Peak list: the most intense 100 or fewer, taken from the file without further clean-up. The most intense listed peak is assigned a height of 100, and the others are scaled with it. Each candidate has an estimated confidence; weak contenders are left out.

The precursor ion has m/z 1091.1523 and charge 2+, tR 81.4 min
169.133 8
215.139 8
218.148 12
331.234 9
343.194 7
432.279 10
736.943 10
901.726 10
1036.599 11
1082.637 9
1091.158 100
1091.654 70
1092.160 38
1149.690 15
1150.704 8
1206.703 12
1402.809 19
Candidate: EAGIVTRPVILGPVSFLTLAK - very likely
Chemical formula: C102H173N25O27
Theoretical neutral mass: 2180.2933 Da
Mass error: -1.5 ppm
Matched intensity: 30%
Bonds covered: 7 of 20
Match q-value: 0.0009
Observed mass: 2180.290 Da
Ions assigned:
internal LT 215.139
y2 218.148
y3 331.234
y4 432.279
b10 1036.599
p-NH3(2+) 1082.637
b11 1149.690
b12 1206.703
b14 1402.809

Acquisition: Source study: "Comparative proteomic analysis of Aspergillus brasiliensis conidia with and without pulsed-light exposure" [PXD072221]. Sample origin: Aspergillus brasiliensis CBS 101740. The sample: strain: CBS 101740; material: conidia; treatment: untreated control; dose: 0 J/cm2. Peptides were generated by digestion with trypsin. Note that the instrument was Q Exactive HF.